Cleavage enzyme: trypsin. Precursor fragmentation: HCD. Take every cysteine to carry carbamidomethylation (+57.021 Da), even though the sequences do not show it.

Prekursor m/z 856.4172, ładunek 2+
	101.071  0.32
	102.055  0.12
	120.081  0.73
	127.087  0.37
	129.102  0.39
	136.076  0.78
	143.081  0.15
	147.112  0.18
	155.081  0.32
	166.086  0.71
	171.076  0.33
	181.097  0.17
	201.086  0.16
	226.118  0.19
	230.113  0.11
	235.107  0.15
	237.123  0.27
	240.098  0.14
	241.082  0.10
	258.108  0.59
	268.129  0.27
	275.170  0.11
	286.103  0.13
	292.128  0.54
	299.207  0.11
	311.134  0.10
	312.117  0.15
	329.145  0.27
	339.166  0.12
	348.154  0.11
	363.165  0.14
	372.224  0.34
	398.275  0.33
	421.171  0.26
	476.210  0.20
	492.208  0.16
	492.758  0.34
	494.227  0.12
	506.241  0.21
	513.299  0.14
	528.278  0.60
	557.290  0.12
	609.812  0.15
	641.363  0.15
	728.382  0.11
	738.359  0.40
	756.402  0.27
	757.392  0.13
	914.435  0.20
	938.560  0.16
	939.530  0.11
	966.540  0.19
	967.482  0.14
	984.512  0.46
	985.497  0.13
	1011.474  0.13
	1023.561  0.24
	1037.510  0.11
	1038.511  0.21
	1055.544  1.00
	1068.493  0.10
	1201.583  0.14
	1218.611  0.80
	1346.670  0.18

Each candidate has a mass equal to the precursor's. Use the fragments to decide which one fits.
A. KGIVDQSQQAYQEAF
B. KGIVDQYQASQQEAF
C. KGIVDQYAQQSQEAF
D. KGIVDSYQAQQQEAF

Answer: A (KGIVDQSQQAYQEAF). Matched fragment ions of the b and y series: 15 for A, 11 for B, 11 for C and 10 for D.

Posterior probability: 99%
Peak annotations: 1055.544 -> b10 | 1218.611 -> b11 | 136.076 -> imm Y | 120.081 -> imm F | 166.086 -> y1 | 528.278 -> b10²⁺ | 258.108 -> internal QE | 292.128 -> internal YQ | 984.512 -> b9 | 738.359 -> b13²⁺ | 492.758 -> b9²⁺ | 398.275 -> b4 | 101.071 -> imm Q | 237.123 -> y2 | 329.145 -> internal QEA | 421.171 -> internal YQE | 1038.511 -> b10-NH3 | 476.210 -> y4-H2O | 1346.670 -> b12 | 492.208 -> internal AYQE | 201.086 -> internal EA | 235.107 -> internal AY | 641.363 -> b6 | 609.812 -> b11²⁺ | 1201.583 -> b11-NH3 | 240.098 -> internal QE-H2O | 513.299 -> b5 | 967.482 -> b9-NH3 | 363.165 -> internal QAY | 102.055 -> imm E | 494.227 -> y4 | 299.207 -> b3 | 230.113 -> internal QE-CO | 348.154 -> y3-H2O | 311.134 -> internal QEA-H2O